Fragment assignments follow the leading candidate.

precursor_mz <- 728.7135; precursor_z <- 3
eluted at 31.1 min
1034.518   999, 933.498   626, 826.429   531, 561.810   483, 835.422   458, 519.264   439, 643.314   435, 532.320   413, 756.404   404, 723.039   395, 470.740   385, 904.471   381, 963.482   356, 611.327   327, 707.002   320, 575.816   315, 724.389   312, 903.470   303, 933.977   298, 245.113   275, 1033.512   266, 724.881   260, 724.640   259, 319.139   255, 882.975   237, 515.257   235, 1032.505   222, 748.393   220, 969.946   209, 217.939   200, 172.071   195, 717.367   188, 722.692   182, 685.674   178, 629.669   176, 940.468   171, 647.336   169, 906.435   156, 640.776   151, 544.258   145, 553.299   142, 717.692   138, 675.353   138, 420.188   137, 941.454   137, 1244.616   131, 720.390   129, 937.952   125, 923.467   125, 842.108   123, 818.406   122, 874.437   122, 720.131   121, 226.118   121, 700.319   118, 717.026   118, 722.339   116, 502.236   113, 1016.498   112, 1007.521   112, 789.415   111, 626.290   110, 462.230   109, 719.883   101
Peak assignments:
532.320 y5
748.393 y7
835.422 y8
963.482 y9
1034.518 y10
882.975 y16^2
933.498 y17^2
172.071 b2
319.139 b3
420.188 b4
826.429 b7
940.468 b8
470.740 b8^2
519.264 b9^2
611.327 b11^2
675.353 b12^2
818.406 y8-17
1016.498 y10-18
515.257 b5-18
462.230 b8-17^2
723.039 p-17^3
Best hit: NGFTLHRNPIAQSTDGARTK (firm, 99%)
Calculated monoisotopic mass: 2183.1196 Da | Mass error: -0.4 ppm | Matched intensity: 44% | Backbone bonds with an ion: 11 of 19 | Order taken from the database: N1-G2, L5-R7, T14-D15, G16-K20

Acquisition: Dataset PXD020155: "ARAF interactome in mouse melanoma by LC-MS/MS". Taxonomy: Mus musculus. The protease used was trypsin. Recorded with HCD fragmentation (instrument: Q Exactive HF-X).